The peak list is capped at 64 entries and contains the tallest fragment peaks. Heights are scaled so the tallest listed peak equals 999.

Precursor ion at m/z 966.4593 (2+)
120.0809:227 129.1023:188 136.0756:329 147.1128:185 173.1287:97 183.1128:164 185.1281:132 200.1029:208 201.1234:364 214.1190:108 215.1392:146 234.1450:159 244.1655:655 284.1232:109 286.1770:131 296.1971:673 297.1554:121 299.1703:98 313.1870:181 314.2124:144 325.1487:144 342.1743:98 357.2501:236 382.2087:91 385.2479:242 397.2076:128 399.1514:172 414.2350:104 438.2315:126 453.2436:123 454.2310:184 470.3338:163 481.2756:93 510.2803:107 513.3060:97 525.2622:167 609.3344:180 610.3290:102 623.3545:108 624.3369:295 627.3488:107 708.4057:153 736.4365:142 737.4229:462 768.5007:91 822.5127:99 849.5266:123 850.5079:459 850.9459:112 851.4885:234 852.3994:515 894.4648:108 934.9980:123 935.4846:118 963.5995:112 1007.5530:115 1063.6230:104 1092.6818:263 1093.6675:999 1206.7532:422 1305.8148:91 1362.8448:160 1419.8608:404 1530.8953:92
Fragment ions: 147.1128 -> y1; 234.1450 -> y2; 397.2076 -> y3; 852.3994 -> y15++; 129.1023 -> y1-H2O; 201.1234 -> a2; 120.0809 -> immonium F; 136.0756 -> immonium Y
Hits: {"[+26.0157]-TTPPMLDSDGSFFLYSK": "35%", "anything else": "65%"}
Measured neutral mass: 1930.904 Da

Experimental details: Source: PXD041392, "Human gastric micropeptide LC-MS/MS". organism=Homo sapiens. The sample: extract: 3-10 kDa ultrafiltration fraction. Peptides were generated by digestion with trypsin. Spectra were acquired by HCD fragmentation; the instrument was Orbitrap Fusion Lumos.